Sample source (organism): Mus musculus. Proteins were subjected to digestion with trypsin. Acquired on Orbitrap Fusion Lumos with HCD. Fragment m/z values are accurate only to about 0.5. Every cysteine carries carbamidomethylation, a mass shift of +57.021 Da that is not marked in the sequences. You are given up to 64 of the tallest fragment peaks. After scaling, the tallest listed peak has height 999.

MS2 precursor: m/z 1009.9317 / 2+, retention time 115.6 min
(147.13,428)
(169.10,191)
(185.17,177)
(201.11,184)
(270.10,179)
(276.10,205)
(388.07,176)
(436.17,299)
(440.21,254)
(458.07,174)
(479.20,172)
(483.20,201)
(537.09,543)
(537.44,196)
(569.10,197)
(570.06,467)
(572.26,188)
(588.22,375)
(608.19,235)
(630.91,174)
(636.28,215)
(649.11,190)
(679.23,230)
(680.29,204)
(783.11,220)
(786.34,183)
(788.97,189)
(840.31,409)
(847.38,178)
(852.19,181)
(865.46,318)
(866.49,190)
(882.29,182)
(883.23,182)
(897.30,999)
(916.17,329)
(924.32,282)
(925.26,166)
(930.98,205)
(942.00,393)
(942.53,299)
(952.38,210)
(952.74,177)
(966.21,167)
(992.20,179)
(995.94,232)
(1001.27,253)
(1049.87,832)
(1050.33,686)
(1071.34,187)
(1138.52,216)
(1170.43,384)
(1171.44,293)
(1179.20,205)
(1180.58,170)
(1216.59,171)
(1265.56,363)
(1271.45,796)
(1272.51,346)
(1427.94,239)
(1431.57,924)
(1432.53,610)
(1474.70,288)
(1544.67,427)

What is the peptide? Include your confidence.
EACNLCTCLGGFVTCTR
Confidence: almost certain, 99%
Runners-up: n/a

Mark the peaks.
b2 201.11
y2 276.10
y3 436.17
b4-NH3 458.07
y4 537.09
b5-H2O 570.06
b5 588.22
y5 636.28
y6 783.11
y7 840.31
y8 897.30
b8-NH3 992.20
y10 1170.43
y10 iso1 1171.44
b10 1179.20
y11 1271.45
y11 iso1 1272.51
y12 1431.57
y12 iso1 1432.53
y13 1544.67

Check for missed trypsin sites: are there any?
Zero.